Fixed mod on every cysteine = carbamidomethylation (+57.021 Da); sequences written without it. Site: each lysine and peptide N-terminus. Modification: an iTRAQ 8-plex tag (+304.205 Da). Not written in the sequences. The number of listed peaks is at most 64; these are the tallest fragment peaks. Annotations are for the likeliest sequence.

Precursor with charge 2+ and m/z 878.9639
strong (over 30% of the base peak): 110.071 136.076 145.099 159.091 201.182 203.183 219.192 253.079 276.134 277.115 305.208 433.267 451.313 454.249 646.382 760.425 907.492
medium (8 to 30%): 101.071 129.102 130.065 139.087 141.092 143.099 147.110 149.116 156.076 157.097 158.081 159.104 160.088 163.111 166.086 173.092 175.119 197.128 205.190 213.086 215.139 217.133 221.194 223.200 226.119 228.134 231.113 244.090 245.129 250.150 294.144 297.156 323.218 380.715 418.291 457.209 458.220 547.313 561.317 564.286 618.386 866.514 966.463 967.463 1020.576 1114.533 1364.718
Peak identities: 166.09 y1 +F, 294.14 y2 +Q, 433.27 b1 +Q, 547.31 b2 +N, 646.38 b3 +V, 760.43 b4 +N, 907.49 b5 +F, 1020.58 b6 +L, 1364.72 b10, 276.13 y2-H2O, 277.12 y2-NH3, 618.39 a3, 244.09 int. ADG, 101.07 immonium Q
Peptide call: QNVNFLTADGVQF
Posterior probability: 99%
Modifications: only the fixed ones
Molecular formula: C72[13C]7H121N20[15N]O24
Precursor mass error: +1.9 ppm
Matched intensity: 32%
Bond coverage: 9 of 12
Taxon: Penaeus vannamei
Residues whose order the peaks leave open: T7-G10

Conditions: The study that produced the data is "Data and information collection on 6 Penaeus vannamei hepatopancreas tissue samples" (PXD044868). The sample originates from Penaeus vannamei. The peptides result from digestion with trypsin. The instrument used was Q Exactive HF.